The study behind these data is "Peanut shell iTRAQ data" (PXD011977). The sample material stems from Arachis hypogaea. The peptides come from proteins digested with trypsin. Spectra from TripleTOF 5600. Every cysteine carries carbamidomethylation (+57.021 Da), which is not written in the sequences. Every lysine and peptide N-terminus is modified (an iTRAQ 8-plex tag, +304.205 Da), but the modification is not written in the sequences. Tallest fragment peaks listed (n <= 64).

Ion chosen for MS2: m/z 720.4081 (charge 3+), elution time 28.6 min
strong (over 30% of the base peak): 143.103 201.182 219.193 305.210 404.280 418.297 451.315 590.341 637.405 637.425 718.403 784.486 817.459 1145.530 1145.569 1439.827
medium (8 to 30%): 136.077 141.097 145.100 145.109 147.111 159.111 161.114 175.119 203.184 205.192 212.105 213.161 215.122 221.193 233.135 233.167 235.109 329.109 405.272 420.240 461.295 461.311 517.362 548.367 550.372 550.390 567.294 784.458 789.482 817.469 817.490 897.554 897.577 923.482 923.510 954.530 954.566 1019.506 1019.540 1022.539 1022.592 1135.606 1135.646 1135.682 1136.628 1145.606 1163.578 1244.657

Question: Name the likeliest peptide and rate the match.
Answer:
  VGEQVSDGSVLFSVK | 99%

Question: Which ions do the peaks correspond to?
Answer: intact tag (305.210), b1 (404.280), y1 (451.315), b2 (461.295), y2 (550.390), b3 (590.341), y3 (637.425), b4 (718.403), y4 (784.486), b5 (817.469), y5 (897.577), b7 (1019.540), b9-H2O (1145.569), b9 (1163.578), b10-H2O (1244.657)